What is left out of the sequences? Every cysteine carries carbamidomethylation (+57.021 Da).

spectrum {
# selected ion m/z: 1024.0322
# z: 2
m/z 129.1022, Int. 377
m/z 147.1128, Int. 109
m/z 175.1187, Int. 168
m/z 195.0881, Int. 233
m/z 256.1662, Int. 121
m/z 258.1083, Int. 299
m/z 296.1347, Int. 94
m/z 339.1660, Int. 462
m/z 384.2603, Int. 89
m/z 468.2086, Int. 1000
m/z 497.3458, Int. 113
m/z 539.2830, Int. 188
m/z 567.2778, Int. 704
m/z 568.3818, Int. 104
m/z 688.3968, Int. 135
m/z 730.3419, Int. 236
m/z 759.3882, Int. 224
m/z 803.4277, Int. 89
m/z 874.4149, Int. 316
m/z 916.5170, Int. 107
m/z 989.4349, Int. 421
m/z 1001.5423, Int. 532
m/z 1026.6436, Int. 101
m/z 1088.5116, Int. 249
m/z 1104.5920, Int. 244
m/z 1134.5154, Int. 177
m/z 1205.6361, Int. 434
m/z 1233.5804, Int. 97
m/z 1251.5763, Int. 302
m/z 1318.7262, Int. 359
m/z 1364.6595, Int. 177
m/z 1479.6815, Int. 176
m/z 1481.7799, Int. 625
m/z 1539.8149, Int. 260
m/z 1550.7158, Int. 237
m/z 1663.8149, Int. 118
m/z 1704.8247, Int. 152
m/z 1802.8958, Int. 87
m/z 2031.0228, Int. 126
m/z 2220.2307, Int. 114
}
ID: KLAALADLYVN[Deamidated]DAFGTAHR (confident, 99%)
Modified residues: deamidation on N11
Calculated monoisotopic mass: 2046.0534 Da
Bond coverage: 10 of 18
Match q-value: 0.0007
Protein match: Phosphoglycerate kinase (LOC100831948, I1HI25)
Position in protein: 210-228
Organism: Brachypodium distachyon
Residues whose order the peaks leave open: K1-A4, A13-H18
Ion assignments: 175.1187 = y1+; 759.3882 = y7+; 874.4149 = y8+; 989.4349 = y9+; 1088.5116 = y10+; 1251.5763 = y11+; 1364.6595 = y12+; 1479.6815 = y13+; 1550.7158 = y14+; 1663.8149 = y15+; 384.2603 = b4+; 497.3458 = b5+; 568.3818 = b6+; 256.1662 = internal LAA

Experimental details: The specimen is from Brachypodium distachyon. Co-IP eluates run briefly on 12.5% SDS-PAGE, excised as single band, reduced, alkylated, in-gel trypsin digested; nanoLC on C18 PepMap 25 cm, 30 min gradient; Q Exactive HF-X top-15 DDA with HCD. The sample: material: leaf; health: healthy; extract: co-immunoprecipitation eluate, in-gel trypsin digest. Protease: trypsin. The software merged each recognised isotope cluster into one peak at charge 1.